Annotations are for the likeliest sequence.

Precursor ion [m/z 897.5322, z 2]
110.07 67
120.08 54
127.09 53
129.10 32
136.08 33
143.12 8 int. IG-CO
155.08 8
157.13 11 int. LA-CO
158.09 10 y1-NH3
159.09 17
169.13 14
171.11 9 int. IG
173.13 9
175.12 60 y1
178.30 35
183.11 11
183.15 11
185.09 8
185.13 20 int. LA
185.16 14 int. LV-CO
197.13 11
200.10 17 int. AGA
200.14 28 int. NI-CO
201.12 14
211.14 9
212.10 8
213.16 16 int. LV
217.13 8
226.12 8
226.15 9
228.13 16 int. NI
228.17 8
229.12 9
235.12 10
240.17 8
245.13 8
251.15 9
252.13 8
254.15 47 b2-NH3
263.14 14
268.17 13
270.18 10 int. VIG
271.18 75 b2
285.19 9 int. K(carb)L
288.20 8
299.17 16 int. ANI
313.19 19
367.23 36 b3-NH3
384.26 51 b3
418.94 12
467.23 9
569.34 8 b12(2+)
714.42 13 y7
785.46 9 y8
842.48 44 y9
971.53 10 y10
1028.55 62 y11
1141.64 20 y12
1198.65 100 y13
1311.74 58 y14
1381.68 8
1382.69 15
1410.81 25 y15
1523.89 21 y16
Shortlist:
1) VK(carb)LVIGLGEGAGANILAR: 0.75
2) (carb)-VKLVIGLGEGAGANILAR: 0.15
The fragments leave the site open.
Source protein: N-myc downstream regulated (O3P69_004730, A0AAW0UAY8)
Position in protein: 102-119
Protein's organism: Scylla paramamosain
Neutral mass: 1793.050 Da

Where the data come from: The sample derives from Scylla paramamosain. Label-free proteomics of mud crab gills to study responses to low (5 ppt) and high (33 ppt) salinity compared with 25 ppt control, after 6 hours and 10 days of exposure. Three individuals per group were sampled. Gill proteins extracted with 8 M urea and sonication, cleaned up, separated by SDS-PAGE in five fractions, in-gel trypsin digestion, fractions pooled; C18 nanoLC with 194 min gradient on Orbitrap Fusion Lumos, DDA HCD; MaxQuant LFQ. The proteins underwent trypsin digestion. The peptide ions were fragmented by HCD; the mass spectrometer was Orbitrap Fusion Lumos.